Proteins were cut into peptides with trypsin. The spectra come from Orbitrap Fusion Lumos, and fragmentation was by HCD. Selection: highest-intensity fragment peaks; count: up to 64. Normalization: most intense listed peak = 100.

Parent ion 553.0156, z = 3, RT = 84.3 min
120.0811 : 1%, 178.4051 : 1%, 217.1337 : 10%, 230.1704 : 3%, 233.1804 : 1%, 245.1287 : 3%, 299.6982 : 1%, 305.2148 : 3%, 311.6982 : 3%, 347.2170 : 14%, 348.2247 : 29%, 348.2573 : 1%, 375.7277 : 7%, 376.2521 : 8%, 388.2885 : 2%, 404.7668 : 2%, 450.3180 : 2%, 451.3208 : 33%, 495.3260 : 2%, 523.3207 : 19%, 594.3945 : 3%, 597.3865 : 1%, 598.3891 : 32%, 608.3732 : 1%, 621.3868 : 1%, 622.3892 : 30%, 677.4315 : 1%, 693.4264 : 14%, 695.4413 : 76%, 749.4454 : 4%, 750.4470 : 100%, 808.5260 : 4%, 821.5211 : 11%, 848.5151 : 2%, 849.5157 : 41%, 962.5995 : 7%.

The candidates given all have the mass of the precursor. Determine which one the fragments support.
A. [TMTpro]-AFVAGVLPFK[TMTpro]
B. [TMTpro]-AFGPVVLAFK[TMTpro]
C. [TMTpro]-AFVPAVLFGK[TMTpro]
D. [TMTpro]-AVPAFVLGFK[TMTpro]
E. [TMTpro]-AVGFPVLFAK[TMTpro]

Pick A, [TMTpro]-AFVAGVLPFK[TMTpro].

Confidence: confident, 99%
Peak assignments:
imm F 120.0811
internal PF-CO 217.1337
internal PF 245.1287
y(2)^2 299.6982
intact tag 305.2148
y(3)^2 348.2247
a(1) 348.2573
b(1) 376.2521
y(4)^2 404.7668
y(1) 451.3208
a(2) 495.3260
b(2) 523.3207
a(3) 594.3945
y(2) 598.3891
b(3) 622.3892
y(3)-H2O 677.4315
b(4) 693.4264
y(3) 695.4413
b(5) 750.4470
y(4) 808.5260
a(6) 821.5211
b(6) 849.5157
b(7) 962.5995